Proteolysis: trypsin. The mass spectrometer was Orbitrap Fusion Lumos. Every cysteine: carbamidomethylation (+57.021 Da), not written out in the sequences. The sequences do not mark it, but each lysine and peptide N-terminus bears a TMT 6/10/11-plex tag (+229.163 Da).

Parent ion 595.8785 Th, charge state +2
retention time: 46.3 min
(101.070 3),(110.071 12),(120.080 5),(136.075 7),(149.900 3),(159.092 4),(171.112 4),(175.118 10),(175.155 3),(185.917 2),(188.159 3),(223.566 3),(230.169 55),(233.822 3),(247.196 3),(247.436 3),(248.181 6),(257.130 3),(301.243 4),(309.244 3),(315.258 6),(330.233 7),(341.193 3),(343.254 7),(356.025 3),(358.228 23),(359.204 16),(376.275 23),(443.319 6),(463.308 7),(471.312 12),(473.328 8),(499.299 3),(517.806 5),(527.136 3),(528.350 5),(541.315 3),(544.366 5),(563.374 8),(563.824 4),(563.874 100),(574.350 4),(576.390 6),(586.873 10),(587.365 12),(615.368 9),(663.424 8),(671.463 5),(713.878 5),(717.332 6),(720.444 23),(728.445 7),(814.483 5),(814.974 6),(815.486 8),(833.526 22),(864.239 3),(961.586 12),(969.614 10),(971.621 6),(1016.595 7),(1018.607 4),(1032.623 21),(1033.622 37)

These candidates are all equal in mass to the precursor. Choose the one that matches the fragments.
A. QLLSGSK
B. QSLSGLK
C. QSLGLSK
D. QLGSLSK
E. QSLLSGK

Answer: D (QLGSLSK).

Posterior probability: 0.99
Matched peaks: whole tag (230.169) | y5 (720.444) | b1 (358.228) | y1 (376.275) | y6 (833.526) | prec-17^2+ (587.365) | b2 (471.312) | prec-18^2+ (586.873) | b4 (615.368) | b6 (815.486) | y4 (663.424) | a1 (330.233) | b5 (728.445) | y2 (463.308) | a2 (443.319) | y3 (576.390) | Q immonium (101.070)